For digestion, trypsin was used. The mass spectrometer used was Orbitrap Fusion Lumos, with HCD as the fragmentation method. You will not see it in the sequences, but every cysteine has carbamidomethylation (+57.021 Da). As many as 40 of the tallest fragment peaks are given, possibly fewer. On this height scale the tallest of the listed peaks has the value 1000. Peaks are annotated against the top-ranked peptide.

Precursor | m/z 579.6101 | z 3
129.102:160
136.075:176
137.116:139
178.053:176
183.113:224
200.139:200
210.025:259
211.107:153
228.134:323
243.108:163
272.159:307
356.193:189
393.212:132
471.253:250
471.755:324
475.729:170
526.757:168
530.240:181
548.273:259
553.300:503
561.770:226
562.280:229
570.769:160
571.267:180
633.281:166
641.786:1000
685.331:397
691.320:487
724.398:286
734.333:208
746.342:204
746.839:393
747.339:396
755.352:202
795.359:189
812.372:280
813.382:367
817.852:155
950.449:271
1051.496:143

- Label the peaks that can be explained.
  200.139 a2; 211.107 b2-NH3; 228.134 b2; 243.108 NQ internal; 272.159 y2; 356.193 b3; 475.729 y7++; 526.757 b9++; 548.273 y4; 561.770 y9++; 641.786 y10++; 685.331 y5; 691.320 y11++; 746.342 y12-H2O++; 746.839 y12-NH3++; 747.339 y12-NH3++ M+1; 755.352 y12++; 812.372 y13++; 813.382 y6; 950.449 y7; 1051.496 y8

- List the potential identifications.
  1. LNQVCATHQHFESR[Label:13C(6)15N(4)]: high, 99%

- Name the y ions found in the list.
  y2, y4, y5, y6, y7, y8, y9, y10, y11, y12 and y13.

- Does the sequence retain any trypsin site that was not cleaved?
  No, none.